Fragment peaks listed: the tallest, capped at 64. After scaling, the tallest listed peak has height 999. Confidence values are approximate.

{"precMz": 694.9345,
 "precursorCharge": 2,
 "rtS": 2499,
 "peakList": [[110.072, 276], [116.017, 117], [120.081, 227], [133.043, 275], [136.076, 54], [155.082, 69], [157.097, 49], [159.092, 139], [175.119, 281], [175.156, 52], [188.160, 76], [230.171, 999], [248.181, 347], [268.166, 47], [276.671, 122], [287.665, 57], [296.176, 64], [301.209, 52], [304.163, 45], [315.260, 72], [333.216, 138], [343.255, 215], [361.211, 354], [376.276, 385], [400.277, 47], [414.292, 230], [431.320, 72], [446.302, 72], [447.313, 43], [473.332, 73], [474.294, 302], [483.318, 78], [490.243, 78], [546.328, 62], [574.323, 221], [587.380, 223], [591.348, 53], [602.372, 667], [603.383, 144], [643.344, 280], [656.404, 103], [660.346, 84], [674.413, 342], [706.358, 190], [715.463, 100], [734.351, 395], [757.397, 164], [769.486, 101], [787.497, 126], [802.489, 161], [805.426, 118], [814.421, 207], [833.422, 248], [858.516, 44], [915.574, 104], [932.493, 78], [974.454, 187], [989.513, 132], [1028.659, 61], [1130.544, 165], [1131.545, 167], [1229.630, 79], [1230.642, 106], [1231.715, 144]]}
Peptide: [TMT6plex]-MLLSLPEK[TMT6plex] - 99%
Calculated monoisotopic mass: 1387.8515 Da; Bond coverage: 6 of 7; Source protein: Cell cycle and apoptosis regulator protein 2 (CCAR2, Q8N163); Protein positions: 559-566; Precursor neutral mass: 1387.854 Da; Residues the ladder does not order: P6-E7
Peak identities: y1 +K[TMT6plex] = 376.276; y3 +PE = 602.372; y4 +L = 715.463; y5 +S = 802.489; y6 +L = 915.574; y7 +L = 1028.659; b1 +[TMT6plex]-M = 361.211; b2 +L = 474.294; b3 +L = 587.380; b4 +S = 674.413; b5 +L = 787.497; b4-H2O = 656.404; b5-H2O = 769.486; a1 = 333.216; a2 = 446.302; cleaved tag = 230.171

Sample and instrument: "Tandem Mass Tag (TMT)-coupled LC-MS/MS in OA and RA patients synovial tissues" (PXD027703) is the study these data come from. Sample organism: Homo sapiens. Quantitative proteomics comparing synovial tissue from rheumatoid arthritis and osteoarthritis patients undergoing joint replacement. Patient samples were pooled into three groups per disease, TMT-labelled, combined into one multiplex and fractionated by high pH reversed phase; each run is one fraction of the mixed sample. The sample: run type: fraction series; material: synovial tissue; mixed groups: rheumatoid arthritis pools and osteoarthritis pools; extract: high pH reversed-phase peptide fraction. The proteins underwent trypsin digestion. The mass spectrometer used was Q Exactive, with HCD as the fragmentation method.